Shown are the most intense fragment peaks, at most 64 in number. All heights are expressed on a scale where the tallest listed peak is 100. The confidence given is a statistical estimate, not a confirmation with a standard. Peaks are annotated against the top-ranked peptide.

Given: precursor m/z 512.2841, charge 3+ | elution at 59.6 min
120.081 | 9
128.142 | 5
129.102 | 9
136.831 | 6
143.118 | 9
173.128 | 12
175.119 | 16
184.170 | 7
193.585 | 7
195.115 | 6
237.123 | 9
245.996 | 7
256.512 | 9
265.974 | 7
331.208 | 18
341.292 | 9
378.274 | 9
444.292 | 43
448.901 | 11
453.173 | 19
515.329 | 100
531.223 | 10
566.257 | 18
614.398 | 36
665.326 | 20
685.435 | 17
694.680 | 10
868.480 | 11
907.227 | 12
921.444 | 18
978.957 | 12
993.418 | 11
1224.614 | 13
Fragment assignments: {"y(1)+": 175.119, "y(3)+": 331.208, "y(4)+": 444.292, "y(5)+": 515.329, "y(6)+": 614.398, "y(7)+": 685.435, "b(4)+": 453.173, "b(5)+": 566.257, "b(6)+": 665.326, "b(9)+": 921.444}
Best match: DAHEIVGQAVALGVR
ID confidence: 99%
Chemical formula: C66H111N21O21
Calculated mass: 1533.8263 Da
Precursor error: +2.7 ppm
Matched intensity: 59%
Cleavages seen: 9 of 14
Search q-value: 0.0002
Source protein: Argininosuccinate lyase (argH, A0A2K8UA08)
Residues: 394-408
Order taken from the database: D1-E4, G7-Q8, G13-V14

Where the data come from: Source organism: Candidatus Thiodictyon syntrophicum str. Cad16. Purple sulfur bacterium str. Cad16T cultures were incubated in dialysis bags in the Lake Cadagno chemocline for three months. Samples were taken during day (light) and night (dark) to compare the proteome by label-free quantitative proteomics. Sample conditions: strain: Cad16T; genome: GCA_002813775.1; material: cells from in situ dialysis bag culture; medium: autotrophic Pfennig's medium II; setting: Lake Cadagno chemocline, in situ. The digest was prepared with trypsin. Spectra were recorded on Q Exactive using HCD fragmentation.